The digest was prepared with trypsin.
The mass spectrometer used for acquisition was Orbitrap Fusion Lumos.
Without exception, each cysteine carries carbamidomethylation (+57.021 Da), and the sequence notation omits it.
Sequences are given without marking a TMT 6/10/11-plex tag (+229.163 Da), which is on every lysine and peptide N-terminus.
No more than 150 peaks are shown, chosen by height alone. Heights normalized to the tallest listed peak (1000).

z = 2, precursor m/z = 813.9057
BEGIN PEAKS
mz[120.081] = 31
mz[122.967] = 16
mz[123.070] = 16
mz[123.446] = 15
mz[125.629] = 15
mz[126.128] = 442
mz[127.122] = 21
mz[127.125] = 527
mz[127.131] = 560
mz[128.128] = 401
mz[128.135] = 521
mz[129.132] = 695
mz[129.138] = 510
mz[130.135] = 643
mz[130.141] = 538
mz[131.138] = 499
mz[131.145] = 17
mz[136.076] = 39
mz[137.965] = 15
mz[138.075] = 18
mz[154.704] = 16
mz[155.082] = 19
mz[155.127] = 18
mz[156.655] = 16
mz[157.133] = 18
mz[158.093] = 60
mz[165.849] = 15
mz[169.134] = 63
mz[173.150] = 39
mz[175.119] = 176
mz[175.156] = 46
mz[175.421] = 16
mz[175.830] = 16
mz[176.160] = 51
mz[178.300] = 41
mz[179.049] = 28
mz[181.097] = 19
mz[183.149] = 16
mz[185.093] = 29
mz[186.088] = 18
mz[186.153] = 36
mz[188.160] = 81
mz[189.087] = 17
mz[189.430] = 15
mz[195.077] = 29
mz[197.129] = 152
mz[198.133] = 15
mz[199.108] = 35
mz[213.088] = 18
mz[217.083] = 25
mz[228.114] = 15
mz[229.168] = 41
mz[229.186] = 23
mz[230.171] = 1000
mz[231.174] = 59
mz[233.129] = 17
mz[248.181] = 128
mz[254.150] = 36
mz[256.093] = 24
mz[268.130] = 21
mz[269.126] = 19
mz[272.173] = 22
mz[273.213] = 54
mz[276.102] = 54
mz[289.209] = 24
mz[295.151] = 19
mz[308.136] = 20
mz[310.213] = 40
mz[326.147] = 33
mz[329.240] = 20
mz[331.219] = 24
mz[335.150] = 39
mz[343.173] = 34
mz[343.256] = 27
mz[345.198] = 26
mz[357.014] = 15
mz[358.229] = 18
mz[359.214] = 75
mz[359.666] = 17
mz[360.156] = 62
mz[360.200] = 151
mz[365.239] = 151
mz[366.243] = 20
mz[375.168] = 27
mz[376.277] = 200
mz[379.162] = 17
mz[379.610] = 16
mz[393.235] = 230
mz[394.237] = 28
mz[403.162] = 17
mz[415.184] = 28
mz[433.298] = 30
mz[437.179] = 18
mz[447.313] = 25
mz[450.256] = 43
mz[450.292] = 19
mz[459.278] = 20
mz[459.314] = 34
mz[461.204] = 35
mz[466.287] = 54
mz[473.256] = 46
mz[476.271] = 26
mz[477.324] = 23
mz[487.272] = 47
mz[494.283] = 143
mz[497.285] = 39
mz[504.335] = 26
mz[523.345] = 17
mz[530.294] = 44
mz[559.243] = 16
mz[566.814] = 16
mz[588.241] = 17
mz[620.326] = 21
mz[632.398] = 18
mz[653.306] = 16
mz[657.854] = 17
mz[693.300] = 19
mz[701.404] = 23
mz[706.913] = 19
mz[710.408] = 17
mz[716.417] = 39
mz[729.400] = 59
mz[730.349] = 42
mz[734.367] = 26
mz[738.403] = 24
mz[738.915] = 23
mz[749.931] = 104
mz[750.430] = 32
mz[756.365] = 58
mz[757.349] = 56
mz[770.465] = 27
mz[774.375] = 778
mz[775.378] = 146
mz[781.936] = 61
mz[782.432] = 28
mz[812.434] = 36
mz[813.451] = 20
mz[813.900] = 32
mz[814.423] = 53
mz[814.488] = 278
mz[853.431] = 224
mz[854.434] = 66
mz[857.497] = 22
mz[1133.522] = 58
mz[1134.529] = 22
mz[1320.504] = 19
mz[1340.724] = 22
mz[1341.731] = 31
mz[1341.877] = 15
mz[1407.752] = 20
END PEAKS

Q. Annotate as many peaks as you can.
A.
m/z 175.119: y1
m/z 360.200: y3
m/z 774.375: y7
m/z 1133.522: y10
m/z 393.235: b1
m/z 494.283: b2
m/z 738.403: b4
m/z 853.431: b5
m/z 158.093: y1-NH3
m/z 343.173: y3-NH3
m/z 559.243: y5-NH3
m/z 756.365: y7-H2O
m/z 757.349: y7-NH3
m/z 476.271: b2-H2O
m/z 365.239: a1
m/z 466.287: a2
m/z 710.408: a4
m/z 813.900: precursor++
m/z 360.156: internal PFD
m/z 415.184: internal PTSE
m/z 461.204: internal TPFD
m/z 120.081: immonium F
m/z 136.076: immonium Y
m/z 230.171: intact tag
m/z 126.128: reporter ion
m/z 127.122: reporter ion
m/z 127.125: reporter ion
m/z 127.131: reporter ion
m/z 128.128: reporter ion
m/z 128.135: reporter ion
m/z 129.132: reporter ion
m/z 129.138: reporter ion
m/z 130.135: reporter ion
m/z 130.141: reporter ion
m/z 131.138: reporter ion
m/z 131.145: reporter ion
m/z 231.174: intact tag isotope
m/z 366.243: a1 isotope
m/z 394.237: b1 isotope
m/z 775.378: y7 isotope
m/z 854.434: b5 isotope
m/z 1134.529: y10 isotope

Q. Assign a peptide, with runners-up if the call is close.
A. YTPFDPTSEGQR
Chance of being right: 0.99

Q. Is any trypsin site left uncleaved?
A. Zero.

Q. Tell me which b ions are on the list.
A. b1, b2, b4 and b5.